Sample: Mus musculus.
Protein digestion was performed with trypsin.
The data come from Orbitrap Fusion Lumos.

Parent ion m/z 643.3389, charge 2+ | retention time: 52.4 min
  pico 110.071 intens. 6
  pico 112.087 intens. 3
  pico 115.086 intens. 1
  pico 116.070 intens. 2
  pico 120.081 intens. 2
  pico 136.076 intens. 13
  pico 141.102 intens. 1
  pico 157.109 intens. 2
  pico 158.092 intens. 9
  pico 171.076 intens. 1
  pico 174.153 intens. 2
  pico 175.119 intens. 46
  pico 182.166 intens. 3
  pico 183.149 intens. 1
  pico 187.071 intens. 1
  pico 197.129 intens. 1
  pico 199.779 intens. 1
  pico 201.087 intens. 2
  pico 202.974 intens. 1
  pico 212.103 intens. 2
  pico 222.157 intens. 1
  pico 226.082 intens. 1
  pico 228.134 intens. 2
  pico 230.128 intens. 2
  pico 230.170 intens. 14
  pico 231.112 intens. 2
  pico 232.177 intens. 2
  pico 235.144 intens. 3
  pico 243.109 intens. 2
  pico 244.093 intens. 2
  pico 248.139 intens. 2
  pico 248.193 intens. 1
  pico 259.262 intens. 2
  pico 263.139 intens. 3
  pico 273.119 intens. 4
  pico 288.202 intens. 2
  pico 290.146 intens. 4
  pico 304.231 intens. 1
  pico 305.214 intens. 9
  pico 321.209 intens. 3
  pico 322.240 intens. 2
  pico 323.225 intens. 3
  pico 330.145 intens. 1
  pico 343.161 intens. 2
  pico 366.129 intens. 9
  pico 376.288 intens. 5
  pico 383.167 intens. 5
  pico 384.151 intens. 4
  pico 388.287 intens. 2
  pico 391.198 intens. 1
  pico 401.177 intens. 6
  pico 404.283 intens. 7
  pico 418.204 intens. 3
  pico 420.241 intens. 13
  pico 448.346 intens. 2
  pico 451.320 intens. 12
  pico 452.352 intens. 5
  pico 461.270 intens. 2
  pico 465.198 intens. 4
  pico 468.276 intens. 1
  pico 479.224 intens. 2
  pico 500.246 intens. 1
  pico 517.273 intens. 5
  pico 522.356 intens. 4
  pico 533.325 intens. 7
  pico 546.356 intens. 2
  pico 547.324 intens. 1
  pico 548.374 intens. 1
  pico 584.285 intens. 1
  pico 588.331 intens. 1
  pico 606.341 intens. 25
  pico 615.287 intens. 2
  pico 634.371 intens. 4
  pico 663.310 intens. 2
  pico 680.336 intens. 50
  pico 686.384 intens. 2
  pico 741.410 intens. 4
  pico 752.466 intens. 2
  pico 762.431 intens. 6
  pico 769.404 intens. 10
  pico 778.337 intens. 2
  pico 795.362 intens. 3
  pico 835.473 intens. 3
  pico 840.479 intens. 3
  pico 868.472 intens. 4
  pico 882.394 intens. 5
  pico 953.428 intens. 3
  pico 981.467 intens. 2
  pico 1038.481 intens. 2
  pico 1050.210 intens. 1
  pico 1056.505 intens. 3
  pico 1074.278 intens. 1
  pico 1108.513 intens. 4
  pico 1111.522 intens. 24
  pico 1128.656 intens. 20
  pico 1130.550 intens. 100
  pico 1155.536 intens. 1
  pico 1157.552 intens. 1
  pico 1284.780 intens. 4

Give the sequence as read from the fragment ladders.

A neutral mass of 1284.663 Da follows from the precursor at m/z 643.3389 with charge 2+.

y ladder as read from the C-terminus, with water plus a proton (19.018) as the base:
y1 175.119: +156.101 = R
y2 290.146: +115.027 = D
y3 418.204: +128.058 = Q
y4 517.273: +99.069 = V
y5 680.336: +163.063 = Y
y6 795.362: +115.026 = D
y7 882.394: +87.032 = S
Step from the final y ion to the whole peptide (MH+): 403.28 = V with the terminal +304.21

b series, reading in from the N-terminus, initial value a proton (1.007):
b1 404.283: +403.276 = V with the terminal +304.21
b3 606.341: +202.058 = possibly A + M, or D + S
b4 769.404: +163.063 = Y
b5 868.472: +99.068 = V
End of the b ladder to MH+ - H2O: 399.19 = a gap, left open

Matched to (+304.21)-VSDYVQDR, 1284.663 Da calc.

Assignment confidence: 0.99
Peak annotations: immonium R-NH3 at 112.09, immonium Y at 136.08, y1-H2O at 157.11, y1-NH3 at 158.09, y1 at 175.12, y2-NH3 at 273.12, y2 at 290.15, whole tag at 305.21, internal VQD at 343.16, internal SDY at 366.13, a1 at 376.29, internal YVQ at 391.20, y3-NH3 at 401.18, b1 at 404.28, y3 at 418.20, internal SDYV at 465.20, y4-NH3 at 500.25, y4 at 517.27, b3-H2O at 588.33, b3 at 606.34, y5-NH3 at 663.31, y5 at 680.34, a4 at 741.41, b4 at 769.40, y6-NH3 at 778.34, y6 at 795.36, a5 at 840.48, b5 at 868.47, y7 at 882.39